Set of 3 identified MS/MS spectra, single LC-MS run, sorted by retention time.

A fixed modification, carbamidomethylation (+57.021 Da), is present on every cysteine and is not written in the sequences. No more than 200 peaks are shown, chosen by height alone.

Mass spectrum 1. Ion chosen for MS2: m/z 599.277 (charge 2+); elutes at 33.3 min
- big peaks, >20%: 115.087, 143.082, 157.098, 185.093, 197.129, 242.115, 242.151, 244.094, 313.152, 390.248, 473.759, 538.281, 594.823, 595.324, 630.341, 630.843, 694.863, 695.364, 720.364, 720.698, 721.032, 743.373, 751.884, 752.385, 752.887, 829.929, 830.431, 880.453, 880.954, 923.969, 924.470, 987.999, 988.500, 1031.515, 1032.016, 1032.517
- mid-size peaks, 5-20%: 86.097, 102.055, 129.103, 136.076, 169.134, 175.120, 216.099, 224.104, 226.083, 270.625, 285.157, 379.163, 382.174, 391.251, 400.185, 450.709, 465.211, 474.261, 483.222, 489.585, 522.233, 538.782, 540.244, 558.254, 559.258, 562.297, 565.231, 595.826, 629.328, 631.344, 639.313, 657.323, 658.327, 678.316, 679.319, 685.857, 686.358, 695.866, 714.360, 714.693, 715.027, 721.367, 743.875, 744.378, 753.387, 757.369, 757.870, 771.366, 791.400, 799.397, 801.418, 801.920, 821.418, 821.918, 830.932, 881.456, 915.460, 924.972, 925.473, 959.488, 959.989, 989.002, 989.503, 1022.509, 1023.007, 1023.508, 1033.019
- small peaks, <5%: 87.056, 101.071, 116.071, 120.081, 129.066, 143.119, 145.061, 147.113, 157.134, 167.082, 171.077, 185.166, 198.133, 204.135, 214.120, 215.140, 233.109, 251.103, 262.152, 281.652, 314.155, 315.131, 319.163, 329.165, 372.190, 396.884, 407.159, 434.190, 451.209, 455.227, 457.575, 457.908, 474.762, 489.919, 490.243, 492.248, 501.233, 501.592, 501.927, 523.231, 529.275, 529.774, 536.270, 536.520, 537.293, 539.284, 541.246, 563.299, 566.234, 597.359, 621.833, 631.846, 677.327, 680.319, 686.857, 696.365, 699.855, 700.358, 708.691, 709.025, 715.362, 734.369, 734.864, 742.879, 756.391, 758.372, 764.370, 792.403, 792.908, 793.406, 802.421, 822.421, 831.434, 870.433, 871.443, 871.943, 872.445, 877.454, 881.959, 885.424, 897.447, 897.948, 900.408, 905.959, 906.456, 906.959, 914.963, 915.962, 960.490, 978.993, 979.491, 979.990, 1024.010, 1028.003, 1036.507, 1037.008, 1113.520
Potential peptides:
* AGDYILMDDGK (0.90)
Molecular formula: C51H80N12O19S
Backbone bonds with an ion: 9 of 10
Peak identities:
- 147.113: y1
- 204.135: y2
- 319.163: y3
- 434.190: y4
- 565.231: y5
- 678.316: y6
- 791.400: y7
- 129.066: b2
- 244.094: b3
- 407.159: b4
- 764.370: b7
- 129.103: y1-H2O
- 226.083: b3-H2O
- 101.071: a2
- 216.099: a3
- 379.163: a4
- 86.097: L/I immonium
- 136.076: Y immonium
- 566.234: y5 iso1
- 679.319: y6 iso1
- 680.319: y6 iso2
- 792.403: y7 iso1
- 793.406: y7 iso2

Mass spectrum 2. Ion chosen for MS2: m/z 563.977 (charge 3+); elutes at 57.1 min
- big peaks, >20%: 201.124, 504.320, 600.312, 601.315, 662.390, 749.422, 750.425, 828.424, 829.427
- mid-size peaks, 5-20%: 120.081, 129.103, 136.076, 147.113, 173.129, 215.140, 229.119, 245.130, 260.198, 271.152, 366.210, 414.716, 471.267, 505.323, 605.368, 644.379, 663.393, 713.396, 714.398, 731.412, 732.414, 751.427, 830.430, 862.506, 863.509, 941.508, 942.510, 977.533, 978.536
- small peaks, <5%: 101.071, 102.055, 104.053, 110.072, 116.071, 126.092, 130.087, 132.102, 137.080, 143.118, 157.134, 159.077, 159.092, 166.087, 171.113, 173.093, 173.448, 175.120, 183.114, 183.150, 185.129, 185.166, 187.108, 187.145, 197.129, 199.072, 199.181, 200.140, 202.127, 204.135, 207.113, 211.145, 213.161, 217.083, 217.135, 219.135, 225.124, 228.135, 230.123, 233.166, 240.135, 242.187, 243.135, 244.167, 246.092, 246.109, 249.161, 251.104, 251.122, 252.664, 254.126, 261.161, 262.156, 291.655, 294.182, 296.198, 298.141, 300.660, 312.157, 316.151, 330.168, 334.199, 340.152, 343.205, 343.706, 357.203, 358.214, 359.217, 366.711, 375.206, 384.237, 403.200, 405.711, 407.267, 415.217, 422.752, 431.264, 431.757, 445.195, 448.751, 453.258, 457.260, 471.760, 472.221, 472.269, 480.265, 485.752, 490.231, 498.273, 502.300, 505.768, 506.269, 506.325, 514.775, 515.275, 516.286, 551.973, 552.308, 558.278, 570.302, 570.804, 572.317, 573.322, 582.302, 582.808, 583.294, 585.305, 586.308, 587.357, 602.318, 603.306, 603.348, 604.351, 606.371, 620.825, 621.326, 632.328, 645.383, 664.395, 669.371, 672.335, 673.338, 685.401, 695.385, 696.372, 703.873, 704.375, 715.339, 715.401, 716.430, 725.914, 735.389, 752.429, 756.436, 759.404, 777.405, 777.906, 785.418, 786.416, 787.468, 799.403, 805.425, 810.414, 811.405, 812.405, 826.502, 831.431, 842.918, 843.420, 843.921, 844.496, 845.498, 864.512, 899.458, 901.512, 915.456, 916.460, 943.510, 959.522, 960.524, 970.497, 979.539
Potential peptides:
* NRLSEIDLSGTPFLK (0.99)
Molecular formula: C75H124N20O24
Backbone bonds with an ion: 13 of 14
Peak identities:
- 147.113: y1
- 260.198: y2
- 407.267: y3
- 204.135: y3²⁺
- 504.320: y4
- 252.664: y4²⁺
- 605.368: y5
- 662.390: y6
- 749.422: y7
- 862.506: y8
- 431.757: y8²⁺
- 977.533: y9
- 271.152: b2
- 384.237: b3
- 471.267: b4
- 600.312: b5
- 300.660: b5²⁺
- 713.396: b6
- 357.203: b6²⁺
- 828.424: b7
- 414.716: b7²⁺
- 941.508: b8
- 514.775: b9²⁺
- 129.103: y1-H2O
- 130.087: y1-NH3
- 242.187: y2-H2O
- 587.357: y5-H2O
- 294.182: y5-H2O²⁺
- 644.379: y6-H2O
- 731.412: y7-H2O
- 366.210: y7-H2O²⁺
- 844.496: y8-H2O
- 422.752: y8-H2O²⁺
- 959.522: y9-H2O
- 480.265: y9-H2O²⁺
- 254.126: b2-NH3
- 453.258: b4-H2O
- 582.302: b5-H2O
- 291.655: b5-H2O²⁺
- 695.385: b6-H2O
- 696.372: b6-NH3
- 810.414: b7-H2O
- 811.405: b7-NH3
- 405.711: b7-H2O²⁺
- 505.768: b9-H2O²⁺
- 572.317: a5
- 685.401: a6
- 159.077: internal-GT
- 173.129: internal-LS-CO
- 183.114: internal-LS-H2O
- 199.072: internal-SE-H2O
- 201.124: internal-LS
- 215.140: internal-EI-CO
- 217.083: internal-SE
- 217.135: internal-PF-CO
- 225.124: internal-EI-H2O
- 229.119: internal-ID
- 233.166: internal-FL-CO
- 243.135: internal-EI
- 245.130: internal-PF
- 246.109: internal-SGT
- 261.161: internal-FL
- 298.141: internal-DLS-H2O
- 312.157: internal-LSE-H2O
- 316.151: internal-DLS
- 330.168: internal-LSE
- 358.214: internal-PFL
- 403.200: internal-GTPF
- 445.195: internal-SEID
- 102.055: E immonium
- 120.081: F immonium
- 202.127: internal-LS iso1
- 230.123: internal-ID iso1
- 359.217: internal-PFL iso1
- 366.711: y7-H2O²⁺ iso1
- 415.217: b7²⁺ iso1
- 472.269: b4 iso1
- 505.323: y4 iso1
- 506.269: b9-H2O²⁺ iso1
- 506.325: y4 iso2
- 515.275: b9²⁺ iso1
- 573.322: a5 iso1
- 601.315: b5 iso1
- 602.318: b5 iso2
- 606.371: y5 iso1
- 645.383: y6-H2O iso1
- 663.393: y6 iso1
- 664.395: y6 iso2
- 714.398: b6 iso1
- 715.401: b6 iso2
- 732.414: y7-H2O iso1
- 750.425: y7 iso1
- 751.427: y7 iso2
- 752.429: y7 iso3
- 812.405: b7-NH3 iso1
- 829.427: b7 iso1
- 830.430: b7 iso2
- 831.431: b7 iso3
- 845.498: y8-H2O iso1
- 863.509: y8 iso1
- 864.512: y8 iso2
- 942.510: b8 iso1
- 943.510: b8 iso2
- 960.524: y9-H2O iso1
- 978.536: y9 iso1
- 979.539: y9 iso2

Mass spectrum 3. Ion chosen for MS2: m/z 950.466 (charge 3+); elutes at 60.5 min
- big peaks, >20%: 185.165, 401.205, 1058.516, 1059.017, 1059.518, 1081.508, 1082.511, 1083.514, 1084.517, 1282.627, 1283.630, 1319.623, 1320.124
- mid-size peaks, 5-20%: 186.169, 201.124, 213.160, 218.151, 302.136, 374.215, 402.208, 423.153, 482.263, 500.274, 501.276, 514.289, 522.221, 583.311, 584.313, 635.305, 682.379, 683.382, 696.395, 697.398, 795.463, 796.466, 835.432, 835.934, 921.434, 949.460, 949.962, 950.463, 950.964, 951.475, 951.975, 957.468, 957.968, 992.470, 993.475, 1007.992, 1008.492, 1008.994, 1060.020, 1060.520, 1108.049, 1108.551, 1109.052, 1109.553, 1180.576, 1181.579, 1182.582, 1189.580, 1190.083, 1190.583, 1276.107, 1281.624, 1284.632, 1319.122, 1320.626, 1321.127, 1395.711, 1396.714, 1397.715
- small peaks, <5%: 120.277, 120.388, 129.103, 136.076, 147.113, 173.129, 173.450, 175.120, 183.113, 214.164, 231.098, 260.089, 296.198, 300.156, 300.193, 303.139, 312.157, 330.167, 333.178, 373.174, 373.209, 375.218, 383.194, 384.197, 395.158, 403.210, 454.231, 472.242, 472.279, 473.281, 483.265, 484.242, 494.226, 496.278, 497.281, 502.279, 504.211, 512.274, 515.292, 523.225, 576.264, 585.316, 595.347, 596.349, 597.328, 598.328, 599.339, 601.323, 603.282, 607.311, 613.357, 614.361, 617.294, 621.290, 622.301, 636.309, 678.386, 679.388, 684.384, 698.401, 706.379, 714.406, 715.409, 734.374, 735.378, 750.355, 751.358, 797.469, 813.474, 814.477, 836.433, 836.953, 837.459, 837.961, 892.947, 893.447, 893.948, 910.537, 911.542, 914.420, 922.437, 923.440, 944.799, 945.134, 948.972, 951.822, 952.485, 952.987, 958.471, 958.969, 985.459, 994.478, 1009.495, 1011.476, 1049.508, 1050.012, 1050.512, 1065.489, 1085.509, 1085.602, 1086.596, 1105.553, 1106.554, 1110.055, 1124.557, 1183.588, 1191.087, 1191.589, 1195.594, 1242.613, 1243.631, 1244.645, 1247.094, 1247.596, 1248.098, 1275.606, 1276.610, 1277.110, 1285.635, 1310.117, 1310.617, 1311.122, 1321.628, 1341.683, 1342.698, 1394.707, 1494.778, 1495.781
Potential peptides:
* VISGDYVTTEDGTGIVHIAPTFGADDAK (0.99)
Molecular formula: C125H193N31O45
Backbone bonds with an ion: 18 of 27
Peak identities:
- 147.113: y1
- 218.151: y2
- 333.178: y3
- 576.264: y6
- 921.434: y9
- 992.470: y10
- 1105.553: y11
- 1242.613: y12
- 1341.683: y13
- 892.947: y18²⁺
- 957.468: y19²⁺
- 1007.992: y20²⁺
- 1058.516: y21²⁺
- 1108.049: y22²⁺
- 1189.580: y23²⁺
- 1247.094: y24²⁺
- 1275.606: y25²⁺
- 1319.122: y26²⁺
- 213.160: b2
- 300.193: b3
- 472.242: b5
- 635.305: b6
- 734.374: b7
- 129.103: y1-H2O
- 201.124: y2-NH3
- 1049.508: y21-H2O²⁺
- 1180.576: y23-H2O²⁺
- 1310.117: y26-H2O²⁺
- 1310.617: y26-NH3²⁺
- 454.231: b5-H2O
- 617.294: b6-H2O
- 185.165: a2
- 607.311: a6
- 706.379: a7
- 944.799: p-NH3³⁺
- 950.463: p³⁺
- 260.089: internal-SGD
- 373.174: internal-ISGD
- 423.153: internal-SGDY
- 136.076: Y immonium
- 186.169: a2 iso1
- 214.164: b2 iso1
- 636.309: b6 iso1
- 735.378: b7 iso1
- 893.447: y18²⁺ iso1
- 893.948: y18²⁺ iso2
- 922.437: y9 iso1
- 923.440: y9 iso2
- 945.134: p-NH3³⁺ iso1
- 957.968: y19²⁺ iso1
- 958.471: y19²⁺ iso2
- 958.969: y19²⁺ iso3
- 993.475: y10 iso1
- 994.478: y10 iso2
- 1008.492: y20²⁺ iso1
- 1008.994: y20²⁺ iso2
- 1009.495: y20²⁺ iso3
- 1050.012: y21-H2O²⁺ iso1
- 1050.512: y21-H2O²⁺ iso2
- 1059.017: y21²⁺ iso1
- 1059.518: y21²⁺ iso2
- 1060.020: y21²⁺ iso3
- 1106.554: y11 iso1
- 1108.551: y22²⁺ iso1
- 1109.052: y22²⁺ iso2
- 1109.553: y22²⁺ iso3
- 1190.083: y23²⁺ iso1
- 1190.583: y23²⁺ iso2
- 1191.087: y23²⁺ iso3
- 1247.596: y24²⁺ iso1
- 1248.098: y24²⁺ iso2
- 1276.107: y25²⁺ iso1
- 1276.610: y25²⁺ iso2
- 1277.110: y25²⁺ iso3
- 1311.122: y26-NH3²⁺ iso1
- 1319.623: y26²⁺ iso1
- 1320.124: y26²⁺ iso2
- 1320.626: y26²⁺ iso3
- 1342.698: y13 iso1

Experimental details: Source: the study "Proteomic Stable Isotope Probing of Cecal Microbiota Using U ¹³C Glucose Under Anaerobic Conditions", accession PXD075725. Experimental condition: organism: mouse cecal microbiota; treatment: 100% U-13C glucose labelling; medium: deoxygenated M9 medium with 0.3 g/L sodium thioglycolate; setting: anaerobic incubation. Proteins were proteolysed with trypsin. Recorded with HCD fragmentation (instrument: Orbitrap Fusion Lumos).